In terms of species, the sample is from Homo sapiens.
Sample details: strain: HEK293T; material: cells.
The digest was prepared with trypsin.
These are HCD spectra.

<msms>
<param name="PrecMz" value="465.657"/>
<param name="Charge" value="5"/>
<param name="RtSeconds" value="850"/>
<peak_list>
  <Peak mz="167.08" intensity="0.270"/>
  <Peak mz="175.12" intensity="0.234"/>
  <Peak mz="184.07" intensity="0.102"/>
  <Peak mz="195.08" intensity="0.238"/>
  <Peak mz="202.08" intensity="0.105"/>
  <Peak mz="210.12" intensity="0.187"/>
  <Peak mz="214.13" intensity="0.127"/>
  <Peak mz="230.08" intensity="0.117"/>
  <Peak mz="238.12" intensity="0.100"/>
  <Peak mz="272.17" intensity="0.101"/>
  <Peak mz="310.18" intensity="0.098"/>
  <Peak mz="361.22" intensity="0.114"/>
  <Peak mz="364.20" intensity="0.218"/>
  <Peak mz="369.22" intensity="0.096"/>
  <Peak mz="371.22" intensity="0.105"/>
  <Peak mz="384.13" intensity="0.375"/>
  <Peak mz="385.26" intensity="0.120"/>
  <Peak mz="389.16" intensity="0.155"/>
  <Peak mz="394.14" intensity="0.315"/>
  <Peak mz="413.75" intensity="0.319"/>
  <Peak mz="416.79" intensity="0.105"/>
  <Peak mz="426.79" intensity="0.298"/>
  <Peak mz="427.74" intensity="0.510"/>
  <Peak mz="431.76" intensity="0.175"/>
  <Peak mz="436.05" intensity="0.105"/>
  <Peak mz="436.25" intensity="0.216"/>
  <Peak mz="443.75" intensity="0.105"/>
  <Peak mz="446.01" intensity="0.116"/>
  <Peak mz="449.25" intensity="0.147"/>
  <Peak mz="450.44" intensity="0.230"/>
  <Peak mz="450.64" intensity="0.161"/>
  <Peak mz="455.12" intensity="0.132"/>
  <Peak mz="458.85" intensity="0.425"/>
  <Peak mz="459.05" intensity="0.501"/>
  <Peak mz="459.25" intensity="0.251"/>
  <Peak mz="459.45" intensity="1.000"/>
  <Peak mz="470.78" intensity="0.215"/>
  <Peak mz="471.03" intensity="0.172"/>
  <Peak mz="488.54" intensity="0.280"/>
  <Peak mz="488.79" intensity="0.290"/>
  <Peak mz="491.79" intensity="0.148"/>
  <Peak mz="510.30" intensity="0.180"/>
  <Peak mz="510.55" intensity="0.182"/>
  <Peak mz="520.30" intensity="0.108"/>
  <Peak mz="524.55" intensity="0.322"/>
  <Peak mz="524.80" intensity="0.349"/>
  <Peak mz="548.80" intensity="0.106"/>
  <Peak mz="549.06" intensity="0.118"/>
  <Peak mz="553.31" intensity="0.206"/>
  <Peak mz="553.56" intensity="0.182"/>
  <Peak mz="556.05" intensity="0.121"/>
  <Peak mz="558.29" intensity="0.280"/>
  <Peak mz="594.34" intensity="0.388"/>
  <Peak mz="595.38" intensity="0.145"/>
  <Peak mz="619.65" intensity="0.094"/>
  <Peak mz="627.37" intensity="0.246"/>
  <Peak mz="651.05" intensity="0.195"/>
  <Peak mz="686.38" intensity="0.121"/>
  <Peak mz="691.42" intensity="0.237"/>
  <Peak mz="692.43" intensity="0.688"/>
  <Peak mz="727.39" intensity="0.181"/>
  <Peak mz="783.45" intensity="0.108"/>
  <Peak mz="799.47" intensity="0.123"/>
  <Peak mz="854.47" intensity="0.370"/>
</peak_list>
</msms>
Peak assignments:
| m/z | ion |
|---|---|
| 558.29 | y5 |
| 686.38 | y6 |
| 854.47 | y8 |
| 427.74 | y8 2+ |
| 491.79 | y9 2+ |
| 361.22 | y10 3+ |
| 783.45 | y14 2+ |
| 594.34 | y16 3+ |
| 627.37 | y17 3+ |
| 651.05 | y18 3+ |
| 230.08 | b2 |
| 202.08 | a2 |
Peptide: NDGSAVSKKENIVKPAKGPQEK (confidence 0.90)
Molecular formula: C99H170N30O34; Calculated mass: 2323.2496 Da; From protein: E3 ubiquitin-protein ligase RBBP6 (RBBP6, Q7Z6E9); Residues: 1023-1044; Taxon: Homo sapiens; Observed mass: 2323.249 Da; Order not fixed by the main ion series: N1-D2, G3-S4, S7-K8, K9-I12, P15-A16, G18-K22